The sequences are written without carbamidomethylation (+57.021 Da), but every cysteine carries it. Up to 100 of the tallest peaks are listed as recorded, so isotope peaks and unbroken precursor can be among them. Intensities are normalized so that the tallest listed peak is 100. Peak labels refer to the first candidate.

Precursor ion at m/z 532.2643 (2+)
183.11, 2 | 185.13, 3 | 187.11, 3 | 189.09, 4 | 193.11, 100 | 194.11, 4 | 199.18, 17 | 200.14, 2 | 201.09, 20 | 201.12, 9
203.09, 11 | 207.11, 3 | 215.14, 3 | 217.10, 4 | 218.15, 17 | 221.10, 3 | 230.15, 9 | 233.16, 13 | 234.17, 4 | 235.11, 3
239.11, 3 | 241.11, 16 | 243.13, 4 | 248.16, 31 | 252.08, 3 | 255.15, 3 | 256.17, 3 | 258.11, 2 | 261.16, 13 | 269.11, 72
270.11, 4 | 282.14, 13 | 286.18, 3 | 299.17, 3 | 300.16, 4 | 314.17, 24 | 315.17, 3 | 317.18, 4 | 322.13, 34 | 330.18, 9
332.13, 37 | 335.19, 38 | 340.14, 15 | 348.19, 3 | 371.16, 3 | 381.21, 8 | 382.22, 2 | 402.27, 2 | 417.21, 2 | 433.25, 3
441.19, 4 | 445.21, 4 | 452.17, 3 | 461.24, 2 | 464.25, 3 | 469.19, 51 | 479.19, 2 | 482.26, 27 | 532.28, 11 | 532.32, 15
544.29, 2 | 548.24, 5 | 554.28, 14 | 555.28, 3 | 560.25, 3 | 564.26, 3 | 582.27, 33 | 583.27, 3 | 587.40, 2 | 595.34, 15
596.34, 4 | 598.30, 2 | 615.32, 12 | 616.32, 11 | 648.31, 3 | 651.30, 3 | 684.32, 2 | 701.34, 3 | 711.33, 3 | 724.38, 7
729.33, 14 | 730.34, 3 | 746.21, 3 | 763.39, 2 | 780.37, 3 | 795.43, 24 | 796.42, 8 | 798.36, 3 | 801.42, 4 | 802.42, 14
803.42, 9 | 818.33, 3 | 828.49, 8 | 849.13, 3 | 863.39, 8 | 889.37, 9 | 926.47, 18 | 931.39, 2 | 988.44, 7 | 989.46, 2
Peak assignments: y2 +TK 248.16, y3 +S 335.19, y4 +F 482.26, y5 +L 595.34, y7 +AE 795.43, y8 +M 926.47, b2 +HM 269.11, b3 +A 340.14, b4 +E 469.19, b5 +L 582.27, b6 +F 729.33, y2-H2O 230.15, y3-H2O 317.18, y4-H2O 464.25, b3-H2O 322.13, b5-H2O 564.26, b6-H2O 711.33, b7-H2O 798.36, a2 241.11, a4 441.19, a5 554.28, int(ST) 189.09, int(AE) 201.09, int(MA) 203.09, int(FS-CO) 207.11, int(EL-CO) 215.14, int(FS-H2O) 217.10, int(LF-CO) 233.16, int(FS) 235.11, int(EL) 243.13, int(LF) 261.16, int(AEL) 314.17, int(LFS-H2O) 330.18, int(MAE) 332.13, int(LFS) 348.19, int(MAEL) 445.21, int(AELF) 461.24, int(LF-CO) 13C 234.17, b2 13C 270.11, int(AEL) 13C 315.17, a5 13C 555.28, b5 13C 583.27, y5 13C 596.34, b6 13C 730.34
Match: HMAELFSTK
Conf.: 0.99
PTMs: none
Share of listed intensity explained: 61%
Measured neutral mass: 1062.514 Da

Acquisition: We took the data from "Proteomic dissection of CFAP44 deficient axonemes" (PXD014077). The sample was taken from Leishmania mexicana MHOM/GT/2001/U1103. The sample: strain: MHOM/GT/2001/U1103 Cas9 T7; material: flagellar skeletons (axonemes) of promastigotes; genotype: parental (Cas9 T7); extract: detergent- and salt-insoluble flagellar skeleton fraction. The peptides come from proteins digested with trypsin. Tandem mass spectra were obtained on Q Exactive by means of HCD fragmentation.